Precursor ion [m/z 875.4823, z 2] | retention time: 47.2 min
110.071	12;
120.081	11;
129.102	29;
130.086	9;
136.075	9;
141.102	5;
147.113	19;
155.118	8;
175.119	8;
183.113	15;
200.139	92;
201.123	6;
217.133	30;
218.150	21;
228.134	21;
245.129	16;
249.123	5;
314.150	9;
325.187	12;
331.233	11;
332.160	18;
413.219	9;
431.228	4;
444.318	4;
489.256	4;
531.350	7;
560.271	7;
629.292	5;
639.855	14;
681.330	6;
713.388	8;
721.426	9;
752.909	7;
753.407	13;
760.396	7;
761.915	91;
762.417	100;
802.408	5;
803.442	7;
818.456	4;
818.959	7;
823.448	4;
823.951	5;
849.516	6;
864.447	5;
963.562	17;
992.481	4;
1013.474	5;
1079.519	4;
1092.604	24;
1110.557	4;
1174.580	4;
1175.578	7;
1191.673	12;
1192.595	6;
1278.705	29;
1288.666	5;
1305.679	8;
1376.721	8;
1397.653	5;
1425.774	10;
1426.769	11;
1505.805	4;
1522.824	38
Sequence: NLPFSVENKW(+3.99)SLLAK 0.90
PTMs: oxidation to kynurenine on W10
Monoisotopic mass: 1748.9461 Da
Share of listed intensity explained: 80%
Cleavages seen: 14 of 14
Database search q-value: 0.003
Order taken from the database: none
Interpreted peaks: imm(F) 120.081 | y1-18 129.102 | y1-17 130.086 | y1 147.113 | a2 200.139 | y2-17 201.123 | internal PF-28 217.133 | y2 218.150 | b2 228.134 | internal PF 245.129 | internal PFS-18 314.150 | b3 325.187 | y3 331.233 | internal PFS 332.160 | internal PFSV 431.228 | y4 444.318 | y5 531.350 | internal PFSVE 560.271 | y11(2+) 639.855 | y12(2+) 713.388 | y6 721.426 | y13-18(2+) 752.909 | y13-17(2+) 753.407 | y13(2+) 761.915 | y13(2+) 13C 762.417 | y14(2+) 818.456 | y14(2+) 13C 818.959 | y7 849.516 | y8 963.562 | y9 1092.604 | y10 1191.673 | y11 1278.705 | y12 1425.774 | y12 13C 1426.769 | y13-17 1505.805 | y13 1522.824

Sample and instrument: Sample organism: Homo sapiens. The peptides result from digestion with trypsin. The spectra come from Q Exactive, and fragmentation was by HCD.